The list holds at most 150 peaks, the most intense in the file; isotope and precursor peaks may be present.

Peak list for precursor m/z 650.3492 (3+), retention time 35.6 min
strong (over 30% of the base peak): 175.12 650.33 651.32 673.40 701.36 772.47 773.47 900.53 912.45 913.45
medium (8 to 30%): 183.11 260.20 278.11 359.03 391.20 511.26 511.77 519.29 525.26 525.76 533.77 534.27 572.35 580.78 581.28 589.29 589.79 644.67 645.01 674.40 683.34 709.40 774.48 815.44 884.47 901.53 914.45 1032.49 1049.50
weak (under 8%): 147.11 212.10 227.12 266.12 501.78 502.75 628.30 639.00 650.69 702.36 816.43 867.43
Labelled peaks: 175.12 -> y1 +R | 572.35 -> y5 | 673.40 -> y6 +T | 772.47 -> y7 +V | 900.53 -> y8 +Q | 519.29 -> y9²⁺ +H | 701.36 -> b6 | 912.45 -> b8 +PN | 1049.50 -> b9 +H | 525.26 -> b9²⁺ | 589.29 -> b10²⁺ +Q | 227.12 -> b2-NH3 | 683.34 -> b6-H2O | 391.20 -> b7-NH3²⁺ | 1032.49 -> b9-NH3 | 580.78 -> b10-NH3²⁺ | 644.67 -> parent-NH3³⁺ | 212.10 -> PN internal | 266.12 -> HQ internal | 525.76 -> b9²⁺ 13C | 581.28 -> b10-NH3²⁺ 13C | 589.79 -> b10²⁺ 13C | 645.01 -> parent-NH3³⁺ 13C | 674.40 -> y6 13C | 702.36 -> b6 13C | 773.47 -> y7 13C | 774.48 -> y7 13C2 | 901.53 -> y8 13C | 913.45 -> b8 13C | 914.45 -> b8 13C2
Sequences that fit:
* SREQLSPNHQVTGNILR (0.90)
PTMs: none
Formula: C81H137N29O27
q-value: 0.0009
From protein: Basement membrane-specific heparan sulfate proteoglycan core protein (DPMN_129146, A0A9D4H579)
Residues: 286-302

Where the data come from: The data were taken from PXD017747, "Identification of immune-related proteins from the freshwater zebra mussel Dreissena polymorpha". The biological source of the sample is Dreissena polymorpha. Proteins were cut into peptides with trypsin. Instrument used: Q Exactive HF.